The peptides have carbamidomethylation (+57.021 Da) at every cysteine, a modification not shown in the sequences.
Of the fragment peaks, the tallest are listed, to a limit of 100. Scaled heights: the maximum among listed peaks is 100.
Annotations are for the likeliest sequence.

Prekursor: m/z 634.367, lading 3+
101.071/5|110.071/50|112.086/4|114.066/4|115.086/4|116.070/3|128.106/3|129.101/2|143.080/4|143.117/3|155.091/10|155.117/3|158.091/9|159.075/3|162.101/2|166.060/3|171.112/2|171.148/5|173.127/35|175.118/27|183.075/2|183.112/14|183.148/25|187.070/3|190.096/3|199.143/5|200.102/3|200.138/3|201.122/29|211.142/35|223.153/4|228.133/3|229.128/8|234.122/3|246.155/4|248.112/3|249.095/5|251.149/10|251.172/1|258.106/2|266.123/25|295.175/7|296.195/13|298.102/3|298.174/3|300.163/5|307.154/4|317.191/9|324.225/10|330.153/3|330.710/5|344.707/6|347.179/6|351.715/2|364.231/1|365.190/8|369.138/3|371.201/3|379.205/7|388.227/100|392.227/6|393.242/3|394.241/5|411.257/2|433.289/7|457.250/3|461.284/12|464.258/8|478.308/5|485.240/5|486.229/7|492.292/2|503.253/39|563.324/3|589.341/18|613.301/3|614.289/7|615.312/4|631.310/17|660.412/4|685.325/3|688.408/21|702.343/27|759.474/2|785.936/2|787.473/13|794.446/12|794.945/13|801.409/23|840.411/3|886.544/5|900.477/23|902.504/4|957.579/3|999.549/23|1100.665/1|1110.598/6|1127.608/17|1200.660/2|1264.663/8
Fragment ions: 175.118: y1 +R, 246.155: y2 +A, 317.191: y3 +A, 388.227: y4 +A, 503.253: y5 +N[+0.9840], 631.310: y6 +Q, 702.343: y7 +A, 801.409: y8 +V, 900.477: y9 +V, 999.549: y10 +V, 1127.608: y11 +Q, 1264.663: y12 +H, 794.446: y15 2+ +PLI, 201.122: b2 +IS, 411.257: b4 +IP, 1100.665: b10, 158.091: y1-NH3, 229.128: y2-NH3, 300.163: y3-NH3, 371.201: y4-NH3, 486.229: y5-NH3, 614.289: y6-NH3, 685.325: y7-NH3, 785.936: y15-NH3 2+, 183.112: b2-H2O, 296.195: b3-H2O, 393.242: b4-H2O, 173.127: a2, 115.086: internal AA-CO, 143.080: internal AA, 143.117: internal VA-CO, 159.075: internal N[+0.9840]A-CO, 171.112: internal VA, 171.148: internal VV-CO, 183.148: internal IP-CO, 187.070: internal N[+0.9840]A, 199.143: internal VV, 200.102: internal AQ, 200.138: internal QV-CO, 211.142: internal IP, 223.153: internal IH-CO, 228.133: internal QV, 251.149: internal IH, 258.106: internal N[+0.9840]AA, 266.123: internal HQ, 298.174: internal SIP, 324.225: internal IPL, 364.231: internal LIH, 365.190: internal HQV, 379.205: internal IHQ, 461.284: internal PLIH, 464.258: internal HQVV, 492.292: internal LIHQ, 589.341: internal PLIHQ, 688.408: internal PLIHQV, 101.071: Imm-Q, 110.071: Imm-H, 112.086: Imm-R-NH3, 794.945: y15 2+ iso1
Interpretation: ISIPLIHQVVVAQN[+0.9840]AAAR
Estimated probability: 0.99
Alternative assignments: none found
Elemental formula: C85H145N25O24
Share of listed intensity explained: 82%
Bond coverage: 15 of 17
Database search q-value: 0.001
Source protein: Large ribosomal subunit protein uL4 (rplD, Q9L0D9)
Position in protein: 29-46

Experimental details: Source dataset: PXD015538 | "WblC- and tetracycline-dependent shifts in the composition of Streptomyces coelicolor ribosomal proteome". The sample analysed here came from Streptomyces coelicolor A3(2). The study tests whether the antibiotic-responsive transcription factor WblC (WhiB7) changes the protein composition of ribosomes during tetracycline stress in Streptomyces coelicolor. 70S ribosome fractions from untreated wild type, tetracycline-treated wild type and tetracycline-treated ΔwblC cells were compared by label-free quantitative proteomics. Sample details: strain: A3(2); material: 70S ribosome fraction; genotype: wblC deletion mutant; treatment: tetracycline; dose: 0.25 µg/ml; time: 2 h. Protein digestion was performed with trypsin. Fragmentation by HCD; spectra measured on Q Exactive.